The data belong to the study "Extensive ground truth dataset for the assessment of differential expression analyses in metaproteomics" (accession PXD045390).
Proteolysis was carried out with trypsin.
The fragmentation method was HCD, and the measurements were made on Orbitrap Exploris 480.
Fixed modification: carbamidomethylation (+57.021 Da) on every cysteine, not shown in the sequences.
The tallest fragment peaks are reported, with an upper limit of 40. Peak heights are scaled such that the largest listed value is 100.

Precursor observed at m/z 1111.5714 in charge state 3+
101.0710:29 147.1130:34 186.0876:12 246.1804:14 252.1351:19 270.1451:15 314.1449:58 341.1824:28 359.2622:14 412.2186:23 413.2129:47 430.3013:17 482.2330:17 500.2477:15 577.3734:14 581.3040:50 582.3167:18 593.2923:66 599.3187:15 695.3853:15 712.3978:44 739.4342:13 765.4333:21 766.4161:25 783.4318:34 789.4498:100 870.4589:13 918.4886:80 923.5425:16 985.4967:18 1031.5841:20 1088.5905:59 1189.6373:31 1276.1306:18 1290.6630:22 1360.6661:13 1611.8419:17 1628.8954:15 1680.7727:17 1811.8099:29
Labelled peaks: 147.1130 = y1, 246.1804 = y2, 359.2622 = y3, 430.3013 = y4, 577.3734 = y5, 789.4498 = y7, 918.4886 = y8, 1031.5841 = y9, 1088.5905 = y10, 1189.6373 = y11, 1680.7727 = y15, 1811.8099 = y16, 186.0876 = b2, 314.1449 = b3, 413.2129 = b4, 500.2477 = b5, 599.3187 = b6, 712.3978 = b7, 783.4318 = b8, 482.2330 = b5-H2O, 581.3040 = b6-H2O, 765.4333 = b8-H2O, 766.4161 = b8-NH3, 252.1351 = internal APT-H2O, 270.1451 = internal APT, 101.0710 = immonium Q
Top hit: NAQVSVIAPTGTIGLVMDCDTTGIEPDFALVK, probability 90%
Elemental formula: C145H238N36O49S2
Monoisotopic mass: 3331.6680 Da
Intensity explained: 74%
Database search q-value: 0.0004
Precursor neutral mass: 3331.692 Da
Residues whose order the peaks leave open: N1-A2, P9-V16, D18-T21, P26-D27